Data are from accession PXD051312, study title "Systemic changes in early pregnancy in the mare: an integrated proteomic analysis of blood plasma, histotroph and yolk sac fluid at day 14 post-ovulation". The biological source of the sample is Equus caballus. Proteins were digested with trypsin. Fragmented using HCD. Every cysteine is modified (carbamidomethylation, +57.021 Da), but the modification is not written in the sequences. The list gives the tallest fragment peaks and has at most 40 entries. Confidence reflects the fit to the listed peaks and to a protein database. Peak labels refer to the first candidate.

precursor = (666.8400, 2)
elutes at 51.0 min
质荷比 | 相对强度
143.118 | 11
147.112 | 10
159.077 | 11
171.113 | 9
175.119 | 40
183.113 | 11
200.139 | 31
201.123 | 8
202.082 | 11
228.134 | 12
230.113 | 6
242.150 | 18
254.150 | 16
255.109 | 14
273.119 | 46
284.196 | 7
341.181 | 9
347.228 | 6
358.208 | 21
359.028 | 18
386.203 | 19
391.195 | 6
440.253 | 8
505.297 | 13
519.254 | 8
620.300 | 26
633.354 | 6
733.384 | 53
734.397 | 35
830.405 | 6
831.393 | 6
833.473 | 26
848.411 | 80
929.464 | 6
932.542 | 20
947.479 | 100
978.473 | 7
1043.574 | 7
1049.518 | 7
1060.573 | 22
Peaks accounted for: 175.119 y1 +R, 391.195 y3 +TD, 519.254 y4 +Q, 620.300 y5 +T, 733.384 y6 +L, 848.411 y7 +D, 947.479 y8 +V, 1060.573 y9 +I, 159.077 b2 +AS, 273.119 b3 +N, 386.203 b4 +I, 830.405 y7-H2O, 929.464 y8-H2O, 255.109 b3-H2O, 358.208 a4, 200.139 int NI-CO, 202.082 int SN, 228.134 int NI, 230.113 int TQ
Best hit: ASNIVDLTQTDR
Probability: 0.99
Other possibilities: none found
PTMs: none
Theoretical neutral mass: 1331.6681 Da
Backbone bonds with an ion: 9 of 11
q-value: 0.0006
Observed mass: 1331.665 Da